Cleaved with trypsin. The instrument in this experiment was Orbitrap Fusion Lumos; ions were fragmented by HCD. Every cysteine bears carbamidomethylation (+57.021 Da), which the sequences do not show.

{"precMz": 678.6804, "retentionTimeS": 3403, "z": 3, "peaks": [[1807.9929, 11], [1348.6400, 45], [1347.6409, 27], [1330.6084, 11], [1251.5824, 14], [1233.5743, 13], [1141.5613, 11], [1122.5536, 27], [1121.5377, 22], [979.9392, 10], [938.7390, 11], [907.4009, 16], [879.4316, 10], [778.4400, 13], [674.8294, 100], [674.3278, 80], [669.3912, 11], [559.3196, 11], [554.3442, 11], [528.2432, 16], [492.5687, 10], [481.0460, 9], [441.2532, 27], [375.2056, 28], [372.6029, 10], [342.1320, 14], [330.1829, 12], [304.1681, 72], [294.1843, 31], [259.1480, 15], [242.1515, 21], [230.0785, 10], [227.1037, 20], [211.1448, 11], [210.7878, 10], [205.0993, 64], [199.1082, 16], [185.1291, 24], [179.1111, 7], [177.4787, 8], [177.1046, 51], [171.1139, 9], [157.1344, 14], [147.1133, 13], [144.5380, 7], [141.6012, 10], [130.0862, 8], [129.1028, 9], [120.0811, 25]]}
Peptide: GFVALAGAPEDNNSHLFFK
Certainty: 99%
Chemical formula: C94H136N24O27
Theoretical neutral mass: 2033.0007 Da
Share of listed intensity explained: 72%
Cleavages seen: 11 of 18
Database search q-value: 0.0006
Annotated peaks:
- 147.1133: y1
- 294.1843: y2
- 441.2532: y3
- 554.3442: y4
- 778.4400: y6
- 1121.5377: y9
- 1347.6409: y11
- 674.3278: y11++
- 205.0993: b2
- 304.1681: b3
- 375.2056: b4
- 559.3196: b6
- 129.1028: y1-H2O
- 130.0862: y1-NH3
- 1233.5743: y10-NH3
- 1330.6084: y11-NH3
- 177.1046: a2
- 157.1344: internal AL-CO
- 171.1139: internal VA
- 185.1291: internal AL
- 199.1082: internal PE-CO
- 227.1037: internal PE
- 230.0785: internal DN
- 242.1515: internal LAG
- 342.1320: internal PED
- 120.0811: imm(F)
- 674.8294: y11++ iso1